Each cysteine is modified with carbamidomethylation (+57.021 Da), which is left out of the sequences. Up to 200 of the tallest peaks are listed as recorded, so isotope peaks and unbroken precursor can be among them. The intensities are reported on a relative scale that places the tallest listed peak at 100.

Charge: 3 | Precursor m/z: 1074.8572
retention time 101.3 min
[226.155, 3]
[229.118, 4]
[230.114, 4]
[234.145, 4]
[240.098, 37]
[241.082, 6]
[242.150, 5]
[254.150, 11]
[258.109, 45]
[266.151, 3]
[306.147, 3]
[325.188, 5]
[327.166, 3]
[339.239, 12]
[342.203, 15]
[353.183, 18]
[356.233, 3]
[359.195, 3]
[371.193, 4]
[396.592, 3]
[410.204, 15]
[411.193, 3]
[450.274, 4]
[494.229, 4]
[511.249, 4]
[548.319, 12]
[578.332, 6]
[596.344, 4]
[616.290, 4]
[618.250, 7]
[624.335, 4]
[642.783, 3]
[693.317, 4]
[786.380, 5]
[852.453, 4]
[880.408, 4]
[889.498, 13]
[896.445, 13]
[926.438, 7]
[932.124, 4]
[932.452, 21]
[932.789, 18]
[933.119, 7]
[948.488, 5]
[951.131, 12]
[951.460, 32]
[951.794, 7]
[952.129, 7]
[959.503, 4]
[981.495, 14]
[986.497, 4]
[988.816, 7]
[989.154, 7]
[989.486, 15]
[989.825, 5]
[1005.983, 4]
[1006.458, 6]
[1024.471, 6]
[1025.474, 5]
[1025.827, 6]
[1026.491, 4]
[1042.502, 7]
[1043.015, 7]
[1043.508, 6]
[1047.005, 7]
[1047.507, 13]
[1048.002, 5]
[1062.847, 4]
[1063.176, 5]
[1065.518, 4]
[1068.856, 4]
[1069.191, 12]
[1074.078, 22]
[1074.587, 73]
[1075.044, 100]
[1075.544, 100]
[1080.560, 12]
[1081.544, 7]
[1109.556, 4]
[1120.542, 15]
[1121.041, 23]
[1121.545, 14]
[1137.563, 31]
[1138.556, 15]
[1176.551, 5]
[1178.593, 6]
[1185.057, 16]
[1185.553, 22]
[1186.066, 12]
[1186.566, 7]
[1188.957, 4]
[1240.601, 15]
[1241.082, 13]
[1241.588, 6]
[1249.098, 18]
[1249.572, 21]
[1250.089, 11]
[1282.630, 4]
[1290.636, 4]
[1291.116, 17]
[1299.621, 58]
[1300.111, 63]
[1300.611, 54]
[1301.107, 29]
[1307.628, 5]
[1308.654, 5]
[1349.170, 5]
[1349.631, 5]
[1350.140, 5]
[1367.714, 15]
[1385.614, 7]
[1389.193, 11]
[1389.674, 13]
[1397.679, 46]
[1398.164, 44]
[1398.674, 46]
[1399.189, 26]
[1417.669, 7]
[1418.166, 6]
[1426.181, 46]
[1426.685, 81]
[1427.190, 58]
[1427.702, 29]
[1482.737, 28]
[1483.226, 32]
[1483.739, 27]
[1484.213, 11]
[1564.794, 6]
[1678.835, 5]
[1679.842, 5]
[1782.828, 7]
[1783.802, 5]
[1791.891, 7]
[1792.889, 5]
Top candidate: EQLGPVTQEFWDNLEKETEGLRQEMSK isolated at M+1 - 90%
Modifications: none
Molecular formula: C139H217N37O49S
Explained intensity: 45%
Bonds covered: 16 of 26
Protein match: Apolipoprotein A-I (APOA1, P02647)
Annotation:
230.114 → a2+
234.145 → y2+
240.098 → b2-H2O+
241.082 → b2-NH3+
242.150 → QL internal
254.150 → GPV internal
258.109 → b2+
353.183 → b3-H2O+
359.195 → KET internal
371.193 → b3+
410.204 → b4-H2O+
411.193 → b4-NH3+
494.229 → y4+
596.344 → a6+
624.335 → b6+
896.445 → y15++
948.488 → y8+
951.131 → y24+++
951.460 → y24+++ isotope
951.794 → y24+++ 2nd isotope
952.129 → y24+++ 3rd isotope
988.816 → y25+++
989.154 → y25+++ isotope
989.486 → y25+++ 2nd isotope
989.825 → y25+++ 3rd isotope
1047.005 → y17++
1047.507 → y17++ isotope
1048.002 → y17++ 2nd isotope
1068.856 → p-NH3+++
1069.191 → p-NH3+++ isotope
1120.542 → y18++
1121.041 → y18++ isotope
1121.545 → y18++ 2nd isotope
1176.551 → y19-NH3++
1178.593 → y10+
1185.057 → y19++
1185.553 → y19++ isotope
1249.098 → y20++
1291.116 → y21-NH3++
1299.621 → y21++
1307.628 → y11+
1349.170 → y22++
1397.679 → y23++
1417.669 → y24-NH3++
1418.166 → y24-NH3++ isotope
1426.181 → y24++
1426.685 → y24++ isotope
1427.190 → y24++ 2nd isotope
1427.702 → y24++ 3rd isotope
1482.737 → y25++
1483.226 → y25++ isotope
1483.739 → y25++ 2nd isotope
1564.794 → y13+
1791.891 → y15+
1792.889 → y15+ isotope

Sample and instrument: The sample originates from Homo sapiens. Sample details: material: lung tissue; clinical group: lung adenocarcinoma tumor; method: nanoLC-MS/MS, Q Exactive Plus, data-dependent, label-free. The peptides come from proteins digested with trypsin. Precursors were fragmented using HCD.